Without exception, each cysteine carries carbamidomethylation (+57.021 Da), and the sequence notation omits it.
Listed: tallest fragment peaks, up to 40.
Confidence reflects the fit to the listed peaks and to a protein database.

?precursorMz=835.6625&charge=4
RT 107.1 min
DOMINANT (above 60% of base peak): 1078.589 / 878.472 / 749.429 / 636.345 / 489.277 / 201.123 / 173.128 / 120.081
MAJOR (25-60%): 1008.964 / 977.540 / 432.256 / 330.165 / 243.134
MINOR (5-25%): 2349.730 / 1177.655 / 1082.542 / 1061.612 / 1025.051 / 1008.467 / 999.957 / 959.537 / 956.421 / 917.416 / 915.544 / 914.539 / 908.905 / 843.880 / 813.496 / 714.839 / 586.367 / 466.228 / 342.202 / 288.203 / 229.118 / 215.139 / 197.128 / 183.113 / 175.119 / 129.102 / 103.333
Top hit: TVEPSGLLFHTQM(ox)GGGQSGDFVTVELFGGSLR
Confidence: very likely
Modifications: oxidation on M13 | Precursor error: -1.0 ppm | Matched intensity: 82% | Bond coverage: 13 of 31 | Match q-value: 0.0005 | Protein: Contactin-associated protein-like 2 (Cntnap2, A0A2B4SVV2) | Residues: 57-88 | Organism: Stylophora pistillata | Measured neutral mass: 3338.621 Da
Peak annotations:
imm F: 120.081
a2: 173.128
y1: 175.119
b2-H2O: 183.113
b2: 201.123
internal-EL-CO: 215.139
internal-VE: 229.118
internal-EL: 243.134
y2: 288.203
b3: 330.165
internal-VEL: 342.202
y4: 432.256
y5: 489.277
y6: 636.345
y7: 749.429
y8: 878.472
y9-H2O: 959.537
y9: 977.540
b20++: 1008.467
b20++ isotope: 1008.964
y10: 1078.589
y11: 1177.655

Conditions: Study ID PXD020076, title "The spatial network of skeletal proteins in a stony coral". Source species: Stylophora pistillata. Recorded for this sample: material: skeleton (cleaned skeletal powder); treatment: BS3 cross-linking; extract: EDTA-soluble skeletal organic matrix. Digestion enzyme: trypsin. Instrument used: Q Exactive HF.